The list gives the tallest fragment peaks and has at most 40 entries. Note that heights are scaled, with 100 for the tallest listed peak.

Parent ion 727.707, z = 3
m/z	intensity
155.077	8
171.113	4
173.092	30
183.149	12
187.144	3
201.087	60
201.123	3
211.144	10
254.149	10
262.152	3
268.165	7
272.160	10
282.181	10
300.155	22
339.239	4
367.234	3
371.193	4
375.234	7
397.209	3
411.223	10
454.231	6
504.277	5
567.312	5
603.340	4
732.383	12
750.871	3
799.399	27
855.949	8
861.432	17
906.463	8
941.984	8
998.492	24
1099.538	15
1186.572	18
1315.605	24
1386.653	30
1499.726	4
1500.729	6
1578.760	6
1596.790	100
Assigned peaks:
y2+	262.152
y3+	375.234
y4+	504.277
y5+	603.340
y6+	732.383
y7+	861.432
y8+	998.492
y9+	1099.538
y10+	1186.572
y11+	1315.605
y12+	1386.653
y13+	1499.726
y14+	1596.790
b2+	201.087
b3+	300.155
b4+	371.193
b15+	1578.760
b5-H2O+	454.231
b6-H2O+	567.312
a2+	173.092
a3+	272.160
int. VA	171.113
int. LP-CO	183.149
int. LS	201.123
int. LP	211.144
int. PLA	282.181
int. PLAE	411.223
y13+ isotope	1500.729
Best match: AEVATLPLAESTHEEVELSR
Certainty: 0.99
Other contenders: none
Modifications: none
Bond coverage: 16 of 19
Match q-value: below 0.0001

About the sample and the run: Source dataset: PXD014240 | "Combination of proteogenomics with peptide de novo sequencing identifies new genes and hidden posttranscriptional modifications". The sample is from Sordaria macrospora. Recorded for this sample: strain: R19027 (wild type); genotype: wild type; genome: PRJNA391581; material: mycelium; time: 7 days; medium: BMM liquid medium; method: trypsin digestion, pH 8. The sample was digested using trypsin.